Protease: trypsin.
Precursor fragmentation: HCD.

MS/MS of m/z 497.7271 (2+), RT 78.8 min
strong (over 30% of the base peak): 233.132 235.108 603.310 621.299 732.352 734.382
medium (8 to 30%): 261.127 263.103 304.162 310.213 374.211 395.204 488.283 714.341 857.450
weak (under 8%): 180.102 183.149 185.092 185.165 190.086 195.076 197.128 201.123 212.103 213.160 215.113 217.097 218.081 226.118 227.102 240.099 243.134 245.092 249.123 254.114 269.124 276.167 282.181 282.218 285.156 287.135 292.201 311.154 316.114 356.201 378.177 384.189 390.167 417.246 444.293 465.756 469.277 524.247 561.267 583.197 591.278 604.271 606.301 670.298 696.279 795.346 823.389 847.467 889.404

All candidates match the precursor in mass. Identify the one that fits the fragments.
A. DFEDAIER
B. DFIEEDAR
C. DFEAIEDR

DFEDAIER, option A. Totals of matched b and y ions: 6 for A, 2 for B and 3 for C.

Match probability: 99%
Annotated peaks:
| m/z | ion |
|---|---|
| 235.108 | a2 |
| 243.134 | internal-IE |
| 245.092 | b2-H2O |
| 263.103 | b2 |
| 287.135 | y2-NH3 |
| 304.162 | y2 |
| 316.114 | internal-EDA |
| 417.246 | y3 |
| 488.283 | y4 |
| 603.310 | y5 |
| 714.341 | y6-H2O |
| 732.352 | y6 |
Probable second peptide in the scan: M[+15.9949]IIPEYGR [z=2] - b2 261.127, b3 374.211, y3 395.204, y4 524.247, y5 621.299, y6 734.382, y7 847.467